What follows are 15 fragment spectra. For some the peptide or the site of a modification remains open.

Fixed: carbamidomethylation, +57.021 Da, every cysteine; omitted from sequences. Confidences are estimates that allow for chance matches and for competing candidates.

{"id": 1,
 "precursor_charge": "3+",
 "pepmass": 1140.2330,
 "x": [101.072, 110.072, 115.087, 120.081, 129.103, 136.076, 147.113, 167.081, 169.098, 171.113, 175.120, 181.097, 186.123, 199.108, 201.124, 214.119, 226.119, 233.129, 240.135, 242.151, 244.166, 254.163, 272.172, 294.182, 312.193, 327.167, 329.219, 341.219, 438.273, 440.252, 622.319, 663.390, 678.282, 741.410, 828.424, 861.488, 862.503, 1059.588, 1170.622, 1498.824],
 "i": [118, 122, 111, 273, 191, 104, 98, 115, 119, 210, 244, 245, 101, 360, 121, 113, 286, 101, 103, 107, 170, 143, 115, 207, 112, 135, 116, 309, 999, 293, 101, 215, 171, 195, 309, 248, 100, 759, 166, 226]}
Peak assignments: no assignments
Rank 1: unassigned

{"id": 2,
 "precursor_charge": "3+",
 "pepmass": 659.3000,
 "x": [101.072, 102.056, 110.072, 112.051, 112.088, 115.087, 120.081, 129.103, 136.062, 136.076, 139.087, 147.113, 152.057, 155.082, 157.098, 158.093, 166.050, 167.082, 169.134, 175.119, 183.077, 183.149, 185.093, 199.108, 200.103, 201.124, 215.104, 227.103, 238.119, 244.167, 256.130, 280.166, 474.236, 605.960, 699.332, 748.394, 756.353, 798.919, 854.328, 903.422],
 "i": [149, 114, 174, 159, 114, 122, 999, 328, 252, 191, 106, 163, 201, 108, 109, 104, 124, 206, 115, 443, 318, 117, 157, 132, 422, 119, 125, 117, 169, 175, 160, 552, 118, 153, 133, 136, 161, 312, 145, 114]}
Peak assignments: no assignments
Rank 1: unknown

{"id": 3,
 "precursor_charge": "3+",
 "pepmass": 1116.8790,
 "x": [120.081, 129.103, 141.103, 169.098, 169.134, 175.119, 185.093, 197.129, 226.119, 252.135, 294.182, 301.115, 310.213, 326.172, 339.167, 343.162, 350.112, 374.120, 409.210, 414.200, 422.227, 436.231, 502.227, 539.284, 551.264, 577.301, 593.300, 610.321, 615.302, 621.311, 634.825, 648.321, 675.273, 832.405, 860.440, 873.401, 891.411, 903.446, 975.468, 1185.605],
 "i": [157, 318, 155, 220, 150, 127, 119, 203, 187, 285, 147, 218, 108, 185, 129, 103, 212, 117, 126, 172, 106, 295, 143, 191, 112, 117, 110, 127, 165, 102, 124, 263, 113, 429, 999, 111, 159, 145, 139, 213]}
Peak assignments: no assignments
Rank 1: none found

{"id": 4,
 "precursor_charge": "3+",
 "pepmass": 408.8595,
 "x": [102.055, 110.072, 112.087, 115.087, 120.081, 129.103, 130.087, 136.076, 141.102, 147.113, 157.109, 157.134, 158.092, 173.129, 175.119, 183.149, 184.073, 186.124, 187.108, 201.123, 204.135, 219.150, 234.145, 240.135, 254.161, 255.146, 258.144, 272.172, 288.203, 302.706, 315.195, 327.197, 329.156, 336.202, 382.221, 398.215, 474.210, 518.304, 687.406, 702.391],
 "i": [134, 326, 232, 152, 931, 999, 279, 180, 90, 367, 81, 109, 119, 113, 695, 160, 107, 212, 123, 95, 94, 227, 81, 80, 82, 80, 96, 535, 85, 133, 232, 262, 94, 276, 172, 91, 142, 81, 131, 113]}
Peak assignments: no assignments
Rank 1: not identified

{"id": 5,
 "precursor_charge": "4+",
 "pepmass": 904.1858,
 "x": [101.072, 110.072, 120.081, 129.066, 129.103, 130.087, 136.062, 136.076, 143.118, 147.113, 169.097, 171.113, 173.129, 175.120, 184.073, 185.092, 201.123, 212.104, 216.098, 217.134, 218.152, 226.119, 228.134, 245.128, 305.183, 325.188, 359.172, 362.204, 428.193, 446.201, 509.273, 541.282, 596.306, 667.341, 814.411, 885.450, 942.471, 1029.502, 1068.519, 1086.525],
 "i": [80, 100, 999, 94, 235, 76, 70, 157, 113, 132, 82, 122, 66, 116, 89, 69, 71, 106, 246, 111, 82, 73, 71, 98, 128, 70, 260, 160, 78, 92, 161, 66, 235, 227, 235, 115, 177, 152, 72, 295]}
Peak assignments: no assignments
Rank 1: no confident match

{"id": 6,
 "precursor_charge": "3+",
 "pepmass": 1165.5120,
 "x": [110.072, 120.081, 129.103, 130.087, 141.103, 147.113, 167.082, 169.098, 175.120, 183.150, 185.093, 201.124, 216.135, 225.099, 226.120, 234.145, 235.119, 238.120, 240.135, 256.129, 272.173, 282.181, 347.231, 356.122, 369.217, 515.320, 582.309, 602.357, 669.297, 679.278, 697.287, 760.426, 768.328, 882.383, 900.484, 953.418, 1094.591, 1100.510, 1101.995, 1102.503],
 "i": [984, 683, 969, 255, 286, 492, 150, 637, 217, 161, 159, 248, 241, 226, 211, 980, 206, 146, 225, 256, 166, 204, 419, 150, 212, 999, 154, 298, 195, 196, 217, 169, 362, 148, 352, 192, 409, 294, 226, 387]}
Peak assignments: no assignments
Rank 1: no peptide assigned

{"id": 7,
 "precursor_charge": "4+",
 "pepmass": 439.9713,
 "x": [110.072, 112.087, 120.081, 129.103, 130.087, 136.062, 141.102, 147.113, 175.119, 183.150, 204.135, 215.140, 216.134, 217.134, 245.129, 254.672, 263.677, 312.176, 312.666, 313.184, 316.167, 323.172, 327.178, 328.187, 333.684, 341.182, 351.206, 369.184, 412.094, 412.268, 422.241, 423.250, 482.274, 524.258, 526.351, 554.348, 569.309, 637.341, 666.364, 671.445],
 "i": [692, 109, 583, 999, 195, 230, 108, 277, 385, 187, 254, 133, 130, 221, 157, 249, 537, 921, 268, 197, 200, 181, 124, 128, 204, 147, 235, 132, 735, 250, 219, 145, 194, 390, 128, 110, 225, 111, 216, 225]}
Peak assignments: no assignments
Rank 1: no confident match

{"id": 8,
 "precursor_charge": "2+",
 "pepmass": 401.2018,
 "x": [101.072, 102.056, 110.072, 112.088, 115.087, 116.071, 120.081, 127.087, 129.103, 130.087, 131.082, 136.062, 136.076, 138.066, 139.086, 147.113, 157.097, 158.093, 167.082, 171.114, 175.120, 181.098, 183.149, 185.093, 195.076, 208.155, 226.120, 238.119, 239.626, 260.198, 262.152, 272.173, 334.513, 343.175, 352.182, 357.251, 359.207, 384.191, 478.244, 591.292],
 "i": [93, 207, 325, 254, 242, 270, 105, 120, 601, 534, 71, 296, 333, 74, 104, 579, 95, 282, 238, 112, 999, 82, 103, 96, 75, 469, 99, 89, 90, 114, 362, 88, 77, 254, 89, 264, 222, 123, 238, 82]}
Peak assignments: no assignments
Rank 1: no reliable match

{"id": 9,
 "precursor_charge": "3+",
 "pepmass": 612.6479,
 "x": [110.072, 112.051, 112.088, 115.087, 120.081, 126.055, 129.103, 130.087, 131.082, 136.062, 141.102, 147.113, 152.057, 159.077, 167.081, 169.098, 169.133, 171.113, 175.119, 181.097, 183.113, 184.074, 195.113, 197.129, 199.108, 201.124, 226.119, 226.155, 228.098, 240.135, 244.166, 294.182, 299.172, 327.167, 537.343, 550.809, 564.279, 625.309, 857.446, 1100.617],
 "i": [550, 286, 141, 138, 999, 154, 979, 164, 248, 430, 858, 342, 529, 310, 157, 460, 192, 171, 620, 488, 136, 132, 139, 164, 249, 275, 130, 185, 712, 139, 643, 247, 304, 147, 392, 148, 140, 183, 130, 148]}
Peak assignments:
y1 147.113
y2 244.166
y5 537.343
y10 1100.617
y10²⁺ 550.809
b2 159.077
y1-H2O 129.103
y1-NH3 130.087
y2-H2O 226.155
b3-H3PO4 228.098
b4-H3PO4 327.167
a2 131.082
int PPV 294.182
int PSLHE 564.279
H immonium 110.072
Rank 1: SAS[+79.9663]VPTLPSLHEPPVPK 80% or SASVPT[+79.9663]LPSLHEPPVPK 5%
Positional isomers that this scan does not fully resolve.

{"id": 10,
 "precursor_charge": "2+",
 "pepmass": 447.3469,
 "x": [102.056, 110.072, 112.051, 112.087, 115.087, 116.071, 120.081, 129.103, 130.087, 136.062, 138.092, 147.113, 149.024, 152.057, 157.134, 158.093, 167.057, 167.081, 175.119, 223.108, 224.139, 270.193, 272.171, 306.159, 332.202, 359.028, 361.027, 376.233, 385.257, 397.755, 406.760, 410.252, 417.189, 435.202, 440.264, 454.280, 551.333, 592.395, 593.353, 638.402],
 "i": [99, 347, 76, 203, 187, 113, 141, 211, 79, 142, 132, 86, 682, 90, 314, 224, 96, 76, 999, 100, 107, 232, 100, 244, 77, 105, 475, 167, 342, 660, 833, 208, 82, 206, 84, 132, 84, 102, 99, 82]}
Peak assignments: no assignments
Rank 1: unassigned

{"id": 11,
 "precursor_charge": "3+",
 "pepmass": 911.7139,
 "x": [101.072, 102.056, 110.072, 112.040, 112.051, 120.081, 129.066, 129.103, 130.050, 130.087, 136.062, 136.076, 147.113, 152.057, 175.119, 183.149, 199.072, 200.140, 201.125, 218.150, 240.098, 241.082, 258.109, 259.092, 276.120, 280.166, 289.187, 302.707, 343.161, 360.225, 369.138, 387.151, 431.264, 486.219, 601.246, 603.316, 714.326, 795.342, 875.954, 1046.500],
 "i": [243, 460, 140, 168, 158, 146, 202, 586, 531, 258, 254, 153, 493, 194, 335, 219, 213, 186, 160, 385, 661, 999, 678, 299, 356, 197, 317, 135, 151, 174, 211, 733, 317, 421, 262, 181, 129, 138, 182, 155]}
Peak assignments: no assignments
Rank 1: none found

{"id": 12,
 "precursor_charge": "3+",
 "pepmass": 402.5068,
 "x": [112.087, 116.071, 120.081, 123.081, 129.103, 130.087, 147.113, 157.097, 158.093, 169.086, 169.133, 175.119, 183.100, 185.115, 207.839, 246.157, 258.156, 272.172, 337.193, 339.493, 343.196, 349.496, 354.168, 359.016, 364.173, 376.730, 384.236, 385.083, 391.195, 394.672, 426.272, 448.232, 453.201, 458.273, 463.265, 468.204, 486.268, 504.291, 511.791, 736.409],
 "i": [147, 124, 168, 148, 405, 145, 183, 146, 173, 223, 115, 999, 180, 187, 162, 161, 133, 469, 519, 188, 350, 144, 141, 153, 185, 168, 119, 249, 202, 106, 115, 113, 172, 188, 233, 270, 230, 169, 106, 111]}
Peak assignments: no assignments
Rank 1: not identified

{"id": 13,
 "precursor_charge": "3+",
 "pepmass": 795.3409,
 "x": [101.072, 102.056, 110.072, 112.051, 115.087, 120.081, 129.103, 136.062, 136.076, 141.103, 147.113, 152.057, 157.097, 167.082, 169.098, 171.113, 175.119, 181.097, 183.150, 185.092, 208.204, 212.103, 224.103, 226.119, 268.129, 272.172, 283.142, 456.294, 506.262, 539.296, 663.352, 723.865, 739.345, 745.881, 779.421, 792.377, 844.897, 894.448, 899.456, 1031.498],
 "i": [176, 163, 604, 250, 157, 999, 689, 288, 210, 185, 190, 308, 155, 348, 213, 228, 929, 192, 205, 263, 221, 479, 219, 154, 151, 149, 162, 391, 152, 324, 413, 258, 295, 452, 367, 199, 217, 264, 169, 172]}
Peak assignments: no assignments
Rank 1: not identified

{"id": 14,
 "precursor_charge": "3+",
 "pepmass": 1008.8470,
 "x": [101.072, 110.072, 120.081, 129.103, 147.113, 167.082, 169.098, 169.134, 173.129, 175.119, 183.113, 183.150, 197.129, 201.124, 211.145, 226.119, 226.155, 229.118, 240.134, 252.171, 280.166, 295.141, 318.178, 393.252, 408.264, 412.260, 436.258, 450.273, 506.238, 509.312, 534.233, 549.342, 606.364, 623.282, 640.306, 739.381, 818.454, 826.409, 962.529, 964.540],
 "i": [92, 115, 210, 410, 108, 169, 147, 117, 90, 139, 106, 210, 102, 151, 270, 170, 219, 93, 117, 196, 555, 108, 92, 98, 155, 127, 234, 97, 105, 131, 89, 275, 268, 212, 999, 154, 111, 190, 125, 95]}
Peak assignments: no assignments
Rank 1: unidentified

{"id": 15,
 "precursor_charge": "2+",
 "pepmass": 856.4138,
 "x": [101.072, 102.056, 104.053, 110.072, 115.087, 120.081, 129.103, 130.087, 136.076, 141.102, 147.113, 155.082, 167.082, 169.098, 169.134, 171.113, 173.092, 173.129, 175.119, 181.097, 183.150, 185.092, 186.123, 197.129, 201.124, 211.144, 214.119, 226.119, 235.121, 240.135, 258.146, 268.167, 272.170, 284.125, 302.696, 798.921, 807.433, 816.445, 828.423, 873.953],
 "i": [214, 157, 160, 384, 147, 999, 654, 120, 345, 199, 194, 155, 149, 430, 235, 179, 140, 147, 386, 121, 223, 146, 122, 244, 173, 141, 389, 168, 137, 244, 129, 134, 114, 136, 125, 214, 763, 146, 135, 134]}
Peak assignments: no assignments
Rank 1: unassigned

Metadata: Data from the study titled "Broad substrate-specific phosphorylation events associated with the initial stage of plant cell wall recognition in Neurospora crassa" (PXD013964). The sample was prepared from Neurospora crassa. Enzymatic digestion was performed using trypsin. Instrument = Q Exactive.